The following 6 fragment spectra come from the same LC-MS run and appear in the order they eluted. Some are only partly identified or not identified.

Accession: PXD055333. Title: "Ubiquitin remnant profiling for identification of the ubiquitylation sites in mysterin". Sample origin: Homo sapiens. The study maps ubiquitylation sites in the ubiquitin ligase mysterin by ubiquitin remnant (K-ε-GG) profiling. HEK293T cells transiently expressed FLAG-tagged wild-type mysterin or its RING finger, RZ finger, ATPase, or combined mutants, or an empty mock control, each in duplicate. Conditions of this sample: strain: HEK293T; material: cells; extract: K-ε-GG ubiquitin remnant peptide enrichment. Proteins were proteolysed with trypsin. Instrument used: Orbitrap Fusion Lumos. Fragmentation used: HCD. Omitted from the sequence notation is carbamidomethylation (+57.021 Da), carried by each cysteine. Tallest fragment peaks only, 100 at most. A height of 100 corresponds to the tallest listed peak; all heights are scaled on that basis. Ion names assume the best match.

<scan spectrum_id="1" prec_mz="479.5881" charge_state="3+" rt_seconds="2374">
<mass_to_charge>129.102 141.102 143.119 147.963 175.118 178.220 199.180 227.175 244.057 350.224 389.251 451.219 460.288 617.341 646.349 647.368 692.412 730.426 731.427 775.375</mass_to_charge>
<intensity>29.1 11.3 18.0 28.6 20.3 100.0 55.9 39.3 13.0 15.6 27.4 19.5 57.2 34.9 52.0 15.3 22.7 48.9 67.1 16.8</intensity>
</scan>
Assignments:
175.118 y1+
389.251 y3+
460.288 y4+
646.349 y6+
Peptide candidates:
#1 KGK(+114.04)FSEGEATLR 75%
#2 K(+114.04)GKFSEGEATLR 15%
Observed mass: 1435.742 Da

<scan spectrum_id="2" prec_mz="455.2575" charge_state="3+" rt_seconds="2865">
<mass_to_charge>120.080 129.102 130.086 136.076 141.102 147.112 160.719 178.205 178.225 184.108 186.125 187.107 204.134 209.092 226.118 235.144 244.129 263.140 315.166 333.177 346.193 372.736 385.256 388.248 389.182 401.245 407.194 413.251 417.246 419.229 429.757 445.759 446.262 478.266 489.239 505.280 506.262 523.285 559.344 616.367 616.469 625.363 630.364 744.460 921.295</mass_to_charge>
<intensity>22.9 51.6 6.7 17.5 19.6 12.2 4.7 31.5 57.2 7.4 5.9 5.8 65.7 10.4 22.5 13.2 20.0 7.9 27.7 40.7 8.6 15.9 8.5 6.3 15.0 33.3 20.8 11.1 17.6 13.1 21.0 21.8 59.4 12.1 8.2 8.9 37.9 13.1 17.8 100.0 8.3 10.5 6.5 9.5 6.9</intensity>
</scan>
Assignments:
129.102 y1-H2O+
130.086 y1-NH3+
136.076 Y immonium
147.112 y1+
186.125 y2-H2O+
187.107 y2-NH3+
204.134 y2+
226.118 b2-H2O+
235.144 internal YV-CO
244.129 b2+
263.140 internal YV
315.166 y3-H2O+
333.177 y3+
389.182 b3-H2O+
407.194 b3+
413.251 internal K(+114.04)GL
429.757 y7++
446.262 y4+
478.266 a4+
489.239 b4-NH3+
505.280 internal YVK(+114.04)
506.262 b4+
559.344 y5+
616.367 y6+
Peptide candidates:
#1 DKYVK(+114.04)GLIEGK 99%
Mods: a diglycine remnant of ubiquitin on K5; Calculated mass: 1362.7507 Da; Mass error: -0.0 ppm; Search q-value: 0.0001; Observed mass: 1362.751 Da; Order not fixed by the main ion series: D1-K2

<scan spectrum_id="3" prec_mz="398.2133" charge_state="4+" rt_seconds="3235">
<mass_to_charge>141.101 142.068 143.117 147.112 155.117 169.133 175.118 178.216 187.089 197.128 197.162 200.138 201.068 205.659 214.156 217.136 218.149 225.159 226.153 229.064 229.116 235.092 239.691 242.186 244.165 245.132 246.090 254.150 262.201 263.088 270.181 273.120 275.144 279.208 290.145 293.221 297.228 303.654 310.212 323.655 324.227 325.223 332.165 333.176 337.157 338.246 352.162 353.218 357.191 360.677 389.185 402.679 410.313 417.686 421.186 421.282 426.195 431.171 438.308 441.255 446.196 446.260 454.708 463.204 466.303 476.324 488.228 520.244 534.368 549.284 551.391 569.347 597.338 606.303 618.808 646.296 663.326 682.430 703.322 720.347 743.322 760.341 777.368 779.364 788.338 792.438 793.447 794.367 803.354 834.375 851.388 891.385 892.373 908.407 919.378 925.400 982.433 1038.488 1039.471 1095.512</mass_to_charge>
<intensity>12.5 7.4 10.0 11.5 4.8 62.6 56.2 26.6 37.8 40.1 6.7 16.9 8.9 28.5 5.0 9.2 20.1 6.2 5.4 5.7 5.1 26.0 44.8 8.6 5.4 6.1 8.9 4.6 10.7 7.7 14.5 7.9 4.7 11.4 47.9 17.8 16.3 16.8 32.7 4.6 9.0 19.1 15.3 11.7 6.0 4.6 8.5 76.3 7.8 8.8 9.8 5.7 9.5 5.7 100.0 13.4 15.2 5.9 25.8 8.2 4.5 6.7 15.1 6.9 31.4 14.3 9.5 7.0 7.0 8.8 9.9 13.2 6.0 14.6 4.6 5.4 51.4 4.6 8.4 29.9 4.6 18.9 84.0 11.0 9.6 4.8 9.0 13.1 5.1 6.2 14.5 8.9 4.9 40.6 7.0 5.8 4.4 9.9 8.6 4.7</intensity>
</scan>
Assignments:
175.118 y1+
225.159 b2-NH3+
242.186 b2+
273.120 y2-NH3+
290.145 y2+
310.212 internal PVL
323.655 y4-NH3++
325.223 internal KPV
332.165 y4++
389.185 y5++
410.313 a4+
421.186 y3+
421.282 b4-NH3+
438.308 b4+
441.255 internal PVLM
446.196 y6-NH3++
454.708 y6++
488.228 internal MNK(+114.04)
534.368 b5-NH3+
551.391 b5+
646.296 y4-NH3+
663.326 y4+
682.430 b6+
760.341 y5-NH3+
777.368 y5+
891.385 y6-NH3+
908.407 y6+
Peptide candidates:
#1 IKPVLMMNK(+114.04)MDR 99%
Mods: a diglycine remnant of ubiquitin on K9; Calculated mass: 1588.8252 Da; Mass error: -0.7 ppm; Observed mass: 1588.824 Da; Order not fixed by the main ion series: I1-K2, P3-V4

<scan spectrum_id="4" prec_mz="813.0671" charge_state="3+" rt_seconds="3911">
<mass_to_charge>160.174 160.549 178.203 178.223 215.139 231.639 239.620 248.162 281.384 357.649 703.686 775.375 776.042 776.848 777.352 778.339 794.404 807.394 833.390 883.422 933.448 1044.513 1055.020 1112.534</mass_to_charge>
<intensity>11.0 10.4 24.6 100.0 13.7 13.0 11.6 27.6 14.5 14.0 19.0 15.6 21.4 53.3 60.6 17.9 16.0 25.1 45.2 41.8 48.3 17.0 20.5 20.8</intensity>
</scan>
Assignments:
215.139 b2+
248.162 y2+
775.375 y20+++
776.848 y14++
777.352 y14++ M+1
807.394 p-NH3+++
833.390 y15++
933.448 y17++
1044.513 y9+
Peptide candidates:
#1 LTDK(+114.04)TVIGCSGFHGDCLTLTK 90%
Mods: a diglycine remnant of ubiquitin on K4; Calculated mass: 2436.1777 Da; Mass error: +0.7 ppm; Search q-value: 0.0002; Observed mass: 2436.179 Da; Order not fixed by the main ion series: D3-K4, T5-V6, G8-F12, H13-L19, T20-K21

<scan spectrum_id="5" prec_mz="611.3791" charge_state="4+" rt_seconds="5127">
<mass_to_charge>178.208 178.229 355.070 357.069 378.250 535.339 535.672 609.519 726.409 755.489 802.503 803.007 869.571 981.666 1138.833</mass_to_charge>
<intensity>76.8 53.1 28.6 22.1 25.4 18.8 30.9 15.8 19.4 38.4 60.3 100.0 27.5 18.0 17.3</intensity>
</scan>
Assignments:
378.250 y6++
535.672 y13+++
755.489 y6+
803.007 y13++
Peptide candidates:
#1 VPLAESKLLPAK(+114.04)RGLLEKPLR 50%
#2 VPLAESK(+114.04)LLPAKRGLLEKPLR 5%
Observed mass: 2441.487 Da

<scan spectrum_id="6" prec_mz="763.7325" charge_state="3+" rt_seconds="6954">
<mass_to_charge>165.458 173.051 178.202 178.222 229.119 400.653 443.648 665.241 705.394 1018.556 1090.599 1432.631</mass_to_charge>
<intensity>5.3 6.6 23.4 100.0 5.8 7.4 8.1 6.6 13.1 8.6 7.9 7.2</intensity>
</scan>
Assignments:
229.119 b2+
705.394 y6+
1018.556 y9+
Peptide candidates:
#1 IDVEDILCK(+114.04)AEAISLQMVK 60%
Observed mass: 2288.176 Da